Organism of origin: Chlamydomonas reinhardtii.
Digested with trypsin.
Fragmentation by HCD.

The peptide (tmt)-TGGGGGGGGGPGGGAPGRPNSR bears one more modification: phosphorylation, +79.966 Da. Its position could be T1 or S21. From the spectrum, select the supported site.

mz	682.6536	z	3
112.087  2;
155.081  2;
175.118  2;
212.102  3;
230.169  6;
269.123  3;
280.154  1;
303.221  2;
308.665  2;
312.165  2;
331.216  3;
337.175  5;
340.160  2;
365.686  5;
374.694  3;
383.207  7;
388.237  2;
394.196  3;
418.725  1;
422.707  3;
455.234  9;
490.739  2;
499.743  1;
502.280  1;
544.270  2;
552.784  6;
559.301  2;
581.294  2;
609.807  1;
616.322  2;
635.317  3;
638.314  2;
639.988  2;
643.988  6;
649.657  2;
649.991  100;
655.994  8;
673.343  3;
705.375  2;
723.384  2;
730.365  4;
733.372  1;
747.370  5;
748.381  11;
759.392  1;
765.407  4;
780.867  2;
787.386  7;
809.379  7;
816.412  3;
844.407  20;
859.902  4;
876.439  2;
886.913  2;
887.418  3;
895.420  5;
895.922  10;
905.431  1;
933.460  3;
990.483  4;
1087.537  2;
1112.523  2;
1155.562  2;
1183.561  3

The modification resides on S21; written in full, (tmt)-TGGGGGGGGGPGGGAPGRPNS(ph)R. Placement on S21 fits b18(2+) at 747.370, b9 at 787.386 and b10 at 844.407; placement on T1 does not.

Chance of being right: 0.99
Ion assignments: imm(R-NH3) (112.09), int. GP (155.08), y1 (175.12), int. PN (212.10), cleaved tag (230.17), int. GGGP (269.12), a1 (303.22), b1 (331.22), int. PGGGA (340.16), y7-H3PO4(2+) (383.21), b2 (388.24), y8-H3PO4(2+) (418.73), y4-H3PO4 (455.23), b4 (502.28), y12-H3PO4(2+) (552.78), b5 (559.30), y13-H3PO4(2+) (581.29), y14-H3PO4(2+) (609.81), b6 (616.32), y15-H3PO4(2+) (638.31), precursor-H3PO4(3+) (649.99), b7 (673.34), b8 (730.37), b18(2+) (747.37), a9 (759.39), y7-H3PO4 (765.41), y20-H3PO4(2+) (780.87), b9 (787.39), y21-H3PO4(2+) (809.38), a10 (816.41), b10 (844.41), b14 (1112.52), a15 (1155.56), b15 (1183.56)